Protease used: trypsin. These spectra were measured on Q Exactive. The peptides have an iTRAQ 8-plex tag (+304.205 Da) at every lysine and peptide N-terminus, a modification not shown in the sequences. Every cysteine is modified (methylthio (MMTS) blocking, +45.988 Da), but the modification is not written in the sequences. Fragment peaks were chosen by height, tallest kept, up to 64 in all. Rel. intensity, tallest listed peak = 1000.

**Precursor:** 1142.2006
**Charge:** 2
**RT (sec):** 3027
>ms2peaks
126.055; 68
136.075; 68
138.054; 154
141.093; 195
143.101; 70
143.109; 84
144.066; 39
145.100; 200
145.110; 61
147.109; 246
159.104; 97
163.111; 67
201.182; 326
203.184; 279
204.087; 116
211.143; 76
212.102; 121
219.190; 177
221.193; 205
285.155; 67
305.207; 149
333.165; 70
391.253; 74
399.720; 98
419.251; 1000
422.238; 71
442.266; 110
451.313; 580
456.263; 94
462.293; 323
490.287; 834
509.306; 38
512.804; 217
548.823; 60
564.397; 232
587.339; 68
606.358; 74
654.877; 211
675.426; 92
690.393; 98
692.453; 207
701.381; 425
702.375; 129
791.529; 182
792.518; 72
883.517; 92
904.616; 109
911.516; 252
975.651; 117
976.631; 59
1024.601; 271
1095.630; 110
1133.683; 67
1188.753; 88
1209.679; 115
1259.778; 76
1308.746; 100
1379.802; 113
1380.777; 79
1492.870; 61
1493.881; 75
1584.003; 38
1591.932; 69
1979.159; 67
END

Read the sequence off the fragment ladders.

Precursor record: m/z 1142.2006 | charge 2+ | neutral mass 2282.387 Da.

We read the y series from the C-terminus, starting from water plus a proton (19.018):
y1 451.313: +432.295 = K(+304.21)
y2 564.397: +113.084 = L/I
y3 692.453: +128.056 = Q
y4 791.529: +99.076 = V
y5 904.616: +113.087 = L/I
y6 975.651: +71.035 = A
y8 1188.753: +213.102 = tentatively N + V, order unknown
y9 1259.778: +71.025 = A
Final y -> MH+: 1023.62 = an unread stretch

b series read N-terminus first; origin at a proton (1.007):
b1 419.251: +418.244 = N with the terminal +304.21
b2 490.287: +71.036 = A
b3 587.339: +97.052 = P
b4 701.381: +114.042 = N
b6 911.516: +210.135 = tentatively L/I + P, order unknown
b7 1024.601: +113.085 = L/I
b8 1095.630: +71.029 = A
b9 1209.679: +114.049 = N
b10 1308.746: +99.067 = V
b12 1492.870: +184.124 = tentatively A + L/I, order unknown
b13 1591.932: +99.062 = V
Delta mass, final b ion to full peptide (MH+ minus water): 673.45 = an unread stretch

So far the sequence reads NAPN[gap 210.135]LANVALVQLK, with masses in place of the unread parts. I and L are not distinguished.

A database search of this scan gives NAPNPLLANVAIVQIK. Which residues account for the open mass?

210.135 Da is PL, whose residues add up to 210.137.
Total: 2282.394 Da calculated, 2282.387 Da from the precursor.

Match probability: 99%
Peak annotations:
451.313 y1 +K
564.397 y2 +I
692.453 y3 +Q
791.529 y4 +V
904.616 y5 +I
975.651 y6 +A
1188.753 y8 +NV
1259.778 y9 +A
419.251 b1 +N
490.287 b2 +A
587.339 b3 +P
701.381 b4 +N
911.516 b6 +PL
1024.601 b7 +L
1095.630 b8 +A
1209.679 b9 +N
1308.746 b10 +V
1492.870 b12 +AI
1591.932 b13 +V
675.426 y3-NH3
391.253 a1
462.293 a2
883.517 a6
1133.683 prec-NH3^2
211.143 int PL
212.102 int PN
285.155 int ANV
422.238 int PNPL
509.306 int PLLAN
606.358 int PNPLLA
305.207 whole tag
1493.881 b12+i